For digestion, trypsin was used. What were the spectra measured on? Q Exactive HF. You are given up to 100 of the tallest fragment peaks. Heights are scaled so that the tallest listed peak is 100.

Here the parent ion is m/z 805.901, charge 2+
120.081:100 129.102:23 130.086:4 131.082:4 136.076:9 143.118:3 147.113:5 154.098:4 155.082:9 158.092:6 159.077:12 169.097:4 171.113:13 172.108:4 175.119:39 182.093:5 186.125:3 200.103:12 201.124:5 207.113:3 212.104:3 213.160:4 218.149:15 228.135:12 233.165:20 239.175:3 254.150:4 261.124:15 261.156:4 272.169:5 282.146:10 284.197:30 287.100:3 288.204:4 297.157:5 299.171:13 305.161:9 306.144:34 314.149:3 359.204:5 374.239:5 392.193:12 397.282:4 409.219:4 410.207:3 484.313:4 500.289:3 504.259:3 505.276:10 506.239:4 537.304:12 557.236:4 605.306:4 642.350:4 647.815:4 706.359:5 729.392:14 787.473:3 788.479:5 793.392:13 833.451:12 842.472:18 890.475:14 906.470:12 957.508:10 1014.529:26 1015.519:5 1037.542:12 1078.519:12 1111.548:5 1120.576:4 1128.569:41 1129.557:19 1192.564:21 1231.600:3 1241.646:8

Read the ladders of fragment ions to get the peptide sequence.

Precursor record: m/z 805.901 | charge 2+ | neutral mass 1609.787 Da.

Reading the y ions from the C-terminus, with water plus a proton (19.018) as the start:
y1 175.119: +156.101 = R
y2 272.169: +97.050 = P
y3 359.204: +87.035 = S
y4 506.239: +147.035 = M(+15.99)
y5 605.306: +99.067 = V
y6 706.359: +101.053 = T
y7 793.392: +87.033 = S
y8 906.470: +113.078 = L/I
y10 1078.519: +172.049 = possibly D + G
y11 1192.564: +114.045 = N
Difference between MH+ and the last y ion: 418.23 = an unresolved gap

Start at 1.007 (a proton) and follow the b series from the N-terminus:
b2 159.077: +158.070 = possibly A + S, or G + T
b3 306.144: +147.067 = F

The complement of y 1192.564 lies 113.09 from b 306.144: L/I

So far the sequence reads [gap 158.070]FLN[gap 172.049]LSTVM[+15.9949]SPR, with masses in place of the unread parts. I and L are not distinguished.

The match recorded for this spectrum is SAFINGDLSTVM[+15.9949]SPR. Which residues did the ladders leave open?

SA accounts for the 158.070 gap (calc. 158.069).
GD accounts for the 172.049 gap (calc. 172.048).
Its calculated mass is 1609.777 Da, and the precursor gives 1609.787.

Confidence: 0.90
What each peak is:
  120.081 imm. F
  131.082 a(2)
  158.092 y(1)-NH3
  159.077 b(2)
  175.119 y(1)
  272.169 y(2)
  287.100 internal-NGD
  306.144 b(3)
  359.204 y(3)
  506.239 y(4)
  605.306 y(5)
  706.359 y(6)
  729.392 y(7)-CH4SO
  793.392 y(7)
  842.472 y(8)-CH4SO
  906.470 y(8)
  1078.519 y(10)
  1128.569 y(11)-CH4SO
  1192.564 y(11)
  1241.646 y(12)-CH4SO
Probable co-eluting peptide: QAVQM[+15.9949]FGPAQYGVAK [z=2] - y(1) 147.113, b(2) 200.103, y(2) 218.149, b(3) 299.171, y(4) 374.239, y(5) 537.304, y(8) 833.451, y(9) 890.475, y(10) 1037.542